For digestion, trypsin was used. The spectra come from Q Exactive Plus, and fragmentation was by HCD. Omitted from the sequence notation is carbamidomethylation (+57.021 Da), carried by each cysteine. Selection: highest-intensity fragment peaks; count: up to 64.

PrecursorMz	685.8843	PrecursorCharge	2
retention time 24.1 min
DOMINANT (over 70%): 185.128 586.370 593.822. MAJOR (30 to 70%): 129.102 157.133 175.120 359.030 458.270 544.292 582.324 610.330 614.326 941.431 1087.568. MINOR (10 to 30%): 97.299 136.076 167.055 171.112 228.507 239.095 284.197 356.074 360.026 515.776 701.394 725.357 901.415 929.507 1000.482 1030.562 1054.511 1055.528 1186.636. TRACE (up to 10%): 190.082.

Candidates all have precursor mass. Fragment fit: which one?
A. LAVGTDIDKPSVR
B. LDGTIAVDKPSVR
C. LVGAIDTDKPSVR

Option A. Per candidate, the matched b and y ions number 13 for A, 4 for B and 6 for C.

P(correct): 99%
Explained peaks: 175.120 y1+ +R | 458.270 y4+ +PSV | 586.370 y5+ +K | 701.394 y6+ +D | 929.507 y8+ +DI | 1030.562 y9+ +T | 515.776 y9++ | 1087.568 y10+ +G | 544.292 y10++ | 1186.636 y11+ +V | 593.822 y11++ | 185.128 b2+ +LA | 284.197 b3+ +V | 157.133 a2+ | 171.112 AV internal